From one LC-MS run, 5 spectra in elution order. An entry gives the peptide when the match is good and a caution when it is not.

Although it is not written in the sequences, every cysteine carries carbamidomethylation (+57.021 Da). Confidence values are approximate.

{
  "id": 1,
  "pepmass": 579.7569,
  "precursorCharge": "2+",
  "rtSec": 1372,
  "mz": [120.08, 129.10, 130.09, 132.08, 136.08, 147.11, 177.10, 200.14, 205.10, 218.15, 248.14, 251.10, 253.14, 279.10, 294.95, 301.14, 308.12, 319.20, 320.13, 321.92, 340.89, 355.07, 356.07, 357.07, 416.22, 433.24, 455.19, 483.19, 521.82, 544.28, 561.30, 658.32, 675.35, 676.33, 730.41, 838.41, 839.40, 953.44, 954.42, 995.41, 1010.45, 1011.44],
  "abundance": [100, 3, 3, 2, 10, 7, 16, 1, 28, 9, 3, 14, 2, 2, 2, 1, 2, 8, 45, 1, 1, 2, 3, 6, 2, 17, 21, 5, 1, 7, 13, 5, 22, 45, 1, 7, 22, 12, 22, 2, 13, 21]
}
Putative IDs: {"FGDYN(+0.98)QNTAK": "95%"}
Mods: deamidation on N5; Matched intensity: 84%; Bond coverage: 9 of 9; Neutral mass: 1157.499 Da; Order taken from the database: none
Peak assignments: y1 = 147.11; y2 = 218.15; y3 = 319.20; y4 = 433.24; y5 = 561.30; y6 = 676.33; y7 = 839.40; y8 = 954.42; y9 = 1011.44; b2 = 205.10; b3 = 320.13; b4 = 483.19; y1-H2O = 129.10; y1-NH3 = 130.09; y2-H2O = 200.14; y4-NH3 = 416.22; y5-NH3 = 544.28; y6-H2O = 658.32; a2 = 177.10; a4 = 455.19; internal-DY-CO = 251.10; internal-DY = 279.10; Imm-F = 120.08; Imm-Y = 136.08

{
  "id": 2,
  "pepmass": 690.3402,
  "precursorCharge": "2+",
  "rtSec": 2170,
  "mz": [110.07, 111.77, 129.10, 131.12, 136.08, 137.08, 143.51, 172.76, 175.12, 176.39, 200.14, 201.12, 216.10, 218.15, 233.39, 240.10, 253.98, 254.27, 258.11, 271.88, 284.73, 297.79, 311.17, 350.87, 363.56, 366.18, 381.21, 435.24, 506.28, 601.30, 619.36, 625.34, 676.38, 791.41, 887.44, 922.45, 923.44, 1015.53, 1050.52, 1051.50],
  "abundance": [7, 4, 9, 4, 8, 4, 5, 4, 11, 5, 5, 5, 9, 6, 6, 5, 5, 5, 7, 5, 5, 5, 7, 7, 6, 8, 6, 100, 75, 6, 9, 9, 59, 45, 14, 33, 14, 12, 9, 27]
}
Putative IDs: {"ISQQ(+0.98)MDGLAPYR": "65%", "ISQQMDGLAPYR as its M+1 isotope": "20%"}
Neutral mass: 1378.666 Da
Peak assignments for the first candidate: y1 = 175.12; y3 = 435.24; y4 = 506.28; y5 = 619.36; y6 = 676.38; y7 = 791.41; y8 = 922.45; y9 = 1051.50; b2 = 201.12; b3-H2O = 311.17; internal-SQ = 216.10; Imm-Y = 136.08

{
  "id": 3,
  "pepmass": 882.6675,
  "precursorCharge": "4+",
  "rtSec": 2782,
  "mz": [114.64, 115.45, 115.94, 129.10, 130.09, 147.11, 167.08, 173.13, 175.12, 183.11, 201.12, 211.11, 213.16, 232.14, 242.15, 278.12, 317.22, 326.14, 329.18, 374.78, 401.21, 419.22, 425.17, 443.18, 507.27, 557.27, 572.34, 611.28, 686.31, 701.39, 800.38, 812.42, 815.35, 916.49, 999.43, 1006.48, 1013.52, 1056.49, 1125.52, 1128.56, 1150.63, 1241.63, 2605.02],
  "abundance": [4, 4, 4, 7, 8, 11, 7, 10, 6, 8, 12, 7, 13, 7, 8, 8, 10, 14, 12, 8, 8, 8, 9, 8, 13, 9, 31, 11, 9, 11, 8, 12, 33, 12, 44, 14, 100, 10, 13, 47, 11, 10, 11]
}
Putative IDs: {"EVDPSTGELQSLQMPESEGPSSLDPSQEGPTGLK as its M+1 isotope": "90%"}
Mods: none; Matched intensity: 71%; Bond coverage: 12 of 33; Neutral mass: 3526.641 Da (M+1 peak); Order taken from the database: E1-G7, L9-Q10, S11-M14, P15-S22, S26-Q27, G29-T31, G32-L33
Peak assignments: y1 = 147.11; y3 = 317.22; y6 = 572.34; y7 = 701.39; y9 = 916.49; y10 = 1013.52; y10++ = 507.27; y11 = 1128.56; y12 = 1241.63; y20++ = 1006.48; b7 = 686.31; b8 = 815.35; b10 = 1056.49; y1-H2O = 129.10; y1-NH3 = 130.09; y8-NH3 = 812.42; b2-H2O = 211.11; b3-H2O = 326.14; b6-H2O = 611.28; b11-H2O = 1125.52; a2 = 201.12; internal-LQ = 242.15; internal-LQS = 329.18; internal-TGEL = 401.21; internal-PESE = 443.18

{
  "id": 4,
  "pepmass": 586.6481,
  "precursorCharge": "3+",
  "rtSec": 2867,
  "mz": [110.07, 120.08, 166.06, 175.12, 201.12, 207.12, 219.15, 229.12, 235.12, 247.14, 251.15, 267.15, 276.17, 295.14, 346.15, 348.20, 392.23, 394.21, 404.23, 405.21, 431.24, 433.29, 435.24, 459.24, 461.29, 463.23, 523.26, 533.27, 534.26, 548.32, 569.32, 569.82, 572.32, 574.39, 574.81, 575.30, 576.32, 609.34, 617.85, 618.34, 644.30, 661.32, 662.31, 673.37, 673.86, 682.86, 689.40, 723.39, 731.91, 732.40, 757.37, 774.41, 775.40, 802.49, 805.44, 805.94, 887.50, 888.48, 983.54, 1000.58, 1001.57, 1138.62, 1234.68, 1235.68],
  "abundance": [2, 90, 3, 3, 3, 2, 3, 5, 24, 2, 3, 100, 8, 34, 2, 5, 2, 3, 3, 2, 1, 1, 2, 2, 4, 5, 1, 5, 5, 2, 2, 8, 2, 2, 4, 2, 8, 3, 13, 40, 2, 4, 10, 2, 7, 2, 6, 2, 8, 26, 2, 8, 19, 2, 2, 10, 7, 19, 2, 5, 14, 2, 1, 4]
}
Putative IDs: {"FFVEPHLILQ(+0.98)EQTR": "80%", "FFVEPHLILQEQ(+0.98)TR": "20%"}
Neutral mass: 1756.922 Da
Peak assignments for the first candidate: y1 = 175.12; y2 = 276.17; y3 = 404.23; y4 = 533.27; y5 = 662.31; y6 = 775.40; y7 = 888.48; y8 = 1001.57; y9 = 1138.62; y9++ = 569.82; y10 = 1235.68; y10++ = 618.34; y11++ = 682.86; y12++ = 732.40; y13++ = 805.94; b2 = 295.14; b3 = 394.21; b4 = 523.26; b6 = 757.37; b8 = 983.54; y5-H2O = 644.30; y10-H2O++ = 609.34; y11-H2O++ = 673.86; a2 = 267.15; internal-VE-CO = 201.12; internal-PH-CO = 207.12; internal-FV-CO = 219.15; internal-VE = 229.12; internal-PH = 235.12; internal-FV = 247.14; internal-HL = 251.15; internal-PHL = 348.20; internal-PHLI = 461.29; internal-VEPH = 463.23; Imm-H = 110.07; Imm-F = 120.08

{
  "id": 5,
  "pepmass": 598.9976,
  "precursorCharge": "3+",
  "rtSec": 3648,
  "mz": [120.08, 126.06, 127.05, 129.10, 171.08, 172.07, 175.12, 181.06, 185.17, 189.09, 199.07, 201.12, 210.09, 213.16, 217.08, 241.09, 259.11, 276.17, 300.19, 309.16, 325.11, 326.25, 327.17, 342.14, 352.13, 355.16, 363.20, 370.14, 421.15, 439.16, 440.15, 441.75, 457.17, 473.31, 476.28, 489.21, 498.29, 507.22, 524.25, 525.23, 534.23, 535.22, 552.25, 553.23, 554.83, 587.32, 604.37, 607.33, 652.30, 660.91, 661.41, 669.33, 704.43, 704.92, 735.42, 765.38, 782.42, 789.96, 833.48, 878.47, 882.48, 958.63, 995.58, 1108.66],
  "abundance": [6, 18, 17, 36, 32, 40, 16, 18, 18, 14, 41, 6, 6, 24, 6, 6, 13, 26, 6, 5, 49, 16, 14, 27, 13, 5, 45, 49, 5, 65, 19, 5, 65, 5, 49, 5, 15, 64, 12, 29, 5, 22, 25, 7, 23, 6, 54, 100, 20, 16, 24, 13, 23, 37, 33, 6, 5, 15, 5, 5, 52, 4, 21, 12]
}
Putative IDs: {"ESGNSIVLLFKMISTR": "99%"}
Mods: none; Matched intensity: 62%; Bond coverage: 14 of 15; Neutral mass: 1793.971 Da; Order taken from the database: G3-N4
Peak assignments: y1 = 175.12; y2 = 276.17; y3 = 363.20; y4 = 476.28; y5 = 607.33; y6 = 735.42; y7 = 882.48; y7++ = 441.75; y8 = 995.58; y8++ = 498.29; y9 = 1108.66; y9++ = 554.83; y10++ = 604.37; y11++ = 660.91; y12++ = 704.43; y14++ = 789.96; y15++ = 833.48; b2 = 217.08; b2-H2O = 199.07; b4-H2O = 370.14; b5-H2O = 457.17; b7-H2O = 669.33; a2 = 189.09; internal-GN = 172.07; internal-IV-CO = 185.17; internal-SI = 201.12; internal-IV = 213.16; internal-SGN-H2O = 241.09; internal-SGN = 259.11; internal-SIV = 300.19; internal-IVL = 326.25; internal-VLLF = 473.31; Imm-F = 120.08; y11++ isotope = 661.41; y12++ isotope = 704.92

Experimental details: Material from Homo sapiens was analysed. The protease used was trypsin. Peptide fragmentation: HCD.